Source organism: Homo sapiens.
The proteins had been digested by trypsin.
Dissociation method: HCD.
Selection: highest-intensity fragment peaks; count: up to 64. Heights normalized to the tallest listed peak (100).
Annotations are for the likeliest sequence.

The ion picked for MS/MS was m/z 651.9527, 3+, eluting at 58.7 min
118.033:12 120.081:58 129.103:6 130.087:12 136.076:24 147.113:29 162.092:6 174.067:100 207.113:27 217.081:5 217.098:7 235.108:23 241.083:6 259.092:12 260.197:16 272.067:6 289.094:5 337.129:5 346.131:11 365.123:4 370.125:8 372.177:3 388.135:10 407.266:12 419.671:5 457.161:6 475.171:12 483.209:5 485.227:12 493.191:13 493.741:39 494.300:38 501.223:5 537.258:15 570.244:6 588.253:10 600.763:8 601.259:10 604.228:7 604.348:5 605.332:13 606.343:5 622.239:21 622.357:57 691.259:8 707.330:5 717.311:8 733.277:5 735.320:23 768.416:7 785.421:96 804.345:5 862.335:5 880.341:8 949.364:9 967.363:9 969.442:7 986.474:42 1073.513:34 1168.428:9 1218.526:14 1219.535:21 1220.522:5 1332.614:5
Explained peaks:
- 147.113: y1 +K
- 260.197: y2 +L
- 407.266: y3 +F
- 494.300: y4 +S
- 622.357: y5 +Q
- 785.421: y6 +Y
- 235.108: b2 +FS
- 493.191: b4 +EE
- 622.239: b5 +E
- 735.320: b6 +L
- 129.103: y1-H2O
- 130.087: y1-NH3
- 604.348: y5-H2O
- 605.332: y5-NH3
- 217.098: b2-H2O
- 604.228: b5-H2O
- 717.311: b6-H2O
- 207.113: a2
- 707.330: a6
- 217.081: int(SE)
- 241.083: int(EE-H2O)
- 259.092: int(EE)
- 370.125: int(EEE-H2O)
- 372.177: int(EEL)
- 388.135: int(EEE)
- 475.171: int(SEEE)
- 501.223: int(EEEL)
- 120.081: imm. F
- 136.076: imm. Y
Best candidate: FSEEELC[+57.0215]SWYQSFLK picked at isotope +1
Confidence: probable
Modified residues: carbamidomethylation on C7
Monoisotopic mass: 1951.8662 Da
Share of listed intensity explained: 55%
Bond coverage: 10 of 14
From protein: Recoverin (RCVRN, P35243)
Residues: 23-37
Measured neutral mass: 1952.836 Da (M+1 peak)